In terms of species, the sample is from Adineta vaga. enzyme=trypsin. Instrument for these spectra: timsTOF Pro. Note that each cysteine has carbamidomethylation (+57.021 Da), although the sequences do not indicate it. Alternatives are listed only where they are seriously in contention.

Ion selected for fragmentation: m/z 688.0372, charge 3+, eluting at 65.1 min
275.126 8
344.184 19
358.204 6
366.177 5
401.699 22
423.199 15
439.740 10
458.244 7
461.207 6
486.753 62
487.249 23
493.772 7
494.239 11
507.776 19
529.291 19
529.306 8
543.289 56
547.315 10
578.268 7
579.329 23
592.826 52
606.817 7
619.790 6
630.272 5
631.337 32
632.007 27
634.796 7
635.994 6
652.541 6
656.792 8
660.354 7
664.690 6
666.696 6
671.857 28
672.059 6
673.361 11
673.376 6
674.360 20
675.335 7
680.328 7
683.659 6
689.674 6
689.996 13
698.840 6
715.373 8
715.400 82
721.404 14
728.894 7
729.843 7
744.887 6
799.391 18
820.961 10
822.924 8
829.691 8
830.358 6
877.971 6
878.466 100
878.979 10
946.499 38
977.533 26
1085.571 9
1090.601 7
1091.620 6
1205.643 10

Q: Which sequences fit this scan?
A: AVHDAILHDLVYPAEITGK
Confidence: 99%

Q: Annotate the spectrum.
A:
* 344.184 = int(EIT)
* 358.204 = y7²⁺
* 366.177 = int(LHD)
* 423.199 = b4
* 439.740 = y8²⁺
* 461.207 = int(YPAE)
* 486.753 = b9²⁺
* 494.239 = b5
* 529.291 = y5-H2O
* 543.289 = b10²⁺
* 547.315 = y5
* 592.826 = b11²⁺
* 631.337 = y17³⁺
* 671.857 = y12²⁺
* 674.360 = b12²⁺
* 715.400 = y7
* 822.924 = b15²⁺
* 877.971 = y16²⁺
* 878.466 = y8
* 946.499 = y17²⁺
* 977.533 = y9
* 1085.571 = b10
* 1090.601 = y10
* 1205.643 = y11